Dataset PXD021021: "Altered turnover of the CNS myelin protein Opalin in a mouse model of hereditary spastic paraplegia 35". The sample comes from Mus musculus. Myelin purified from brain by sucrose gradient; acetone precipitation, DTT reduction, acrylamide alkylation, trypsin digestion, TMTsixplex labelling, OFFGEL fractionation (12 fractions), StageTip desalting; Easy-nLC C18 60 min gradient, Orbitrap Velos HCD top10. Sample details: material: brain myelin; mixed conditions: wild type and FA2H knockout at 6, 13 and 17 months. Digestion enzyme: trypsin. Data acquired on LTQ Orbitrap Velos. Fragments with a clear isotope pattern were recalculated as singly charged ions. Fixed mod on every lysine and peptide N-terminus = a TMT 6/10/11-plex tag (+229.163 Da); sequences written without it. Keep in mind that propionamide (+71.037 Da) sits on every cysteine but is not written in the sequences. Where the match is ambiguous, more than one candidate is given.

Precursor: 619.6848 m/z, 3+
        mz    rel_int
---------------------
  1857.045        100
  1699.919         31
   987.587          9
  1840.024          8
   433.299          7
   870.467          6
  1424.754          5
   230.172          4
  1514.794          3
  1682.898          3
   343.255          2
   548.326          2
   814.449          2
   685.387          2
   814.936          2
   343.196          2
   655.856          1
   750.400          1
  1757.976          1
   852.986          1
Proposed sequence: ILYRPDGQHDGK
Confidence: probable, 90%
Lower-ranked matches: n/a
Mods: only the fixed ones | Chemical formula: C77[13C]8H135N21[15N]2O23 | Precursor error: +0.8 ppm | Bonds covered: 5 of 11 | Protein match: Contactin-1 (Cntn1, P12960) | Species: Mus musculus | Measured neutral mass: 1856.033 Da | Order not fixed by the main ion series: L2-D6, G7-Q8, G11-K12
Assigned peaks:
mz,ion
230.172,tag ion
343.196,y4++
343.255,b1
433.299,y2
548.326,y3
685.387,y4
870.467,y6
987.587,b6
1424.754,b10
1514.794,y11
1857.045,parent